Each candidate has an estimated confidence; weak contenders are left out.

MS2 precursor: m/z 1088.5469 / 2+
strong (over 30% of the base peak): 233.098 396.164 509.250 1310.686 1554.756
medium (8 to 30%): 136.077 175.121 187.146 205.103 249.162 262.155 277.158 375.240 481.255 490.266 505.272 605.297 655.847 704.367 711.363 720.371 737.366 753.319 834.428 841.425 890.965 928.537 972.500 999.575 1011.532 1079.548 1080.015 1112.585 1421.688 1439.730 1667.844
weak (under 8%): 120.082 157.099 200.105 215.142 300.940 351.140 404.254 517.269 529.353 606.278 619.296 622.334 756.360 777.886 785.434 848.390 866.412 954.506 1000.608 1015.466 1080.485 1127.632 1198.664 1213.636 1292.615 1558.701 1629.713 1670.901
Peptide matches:
  TMYILDEPTTGLHVDDISR (confident, 99%)
Explained intensity: 78%; Bonds covered: 17 of 18; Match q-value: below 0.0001; Order taken from the database: T1-M2
Marked peaks: {"175.121": "y1", "262.155": "y2", "375.240": "y3", "490.266": "y4", "605.297": "y5", "704.367": "y6", "841.425": "y7", "954.506": "y8", "1011.532": "y9", "1112.585": "y10", "1213.636": "y11", "1310.686": "y12", "655.847": "y12++", "1439.730": "y13", "720.371": "y13++", "1554.756": "y14", "777.886": "y14++", "1667.844": "y15", "834.428": "y15++", "890.965": "y16++", "972.500": "y17++", "233.098": "b2", "396.164": "b3", "509.250": "b4", "622.334": "b5", "737.366": "b6", "866.412": "b7", "711.363": "y13-H2O++", "848.390": "b7-H2O", "205.103": "a2", "481.255": "a4", "1079.548": "prec-H2O++", "249.162": "YI-CO internal", "277.158": "YI internal", "505.272": "YILD internal", "136.077": "Y immonium"}

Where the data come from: Enzymatic digestion was performed using trypsin. Instrument: Q Exactive HF-X (fragmentation by HCD).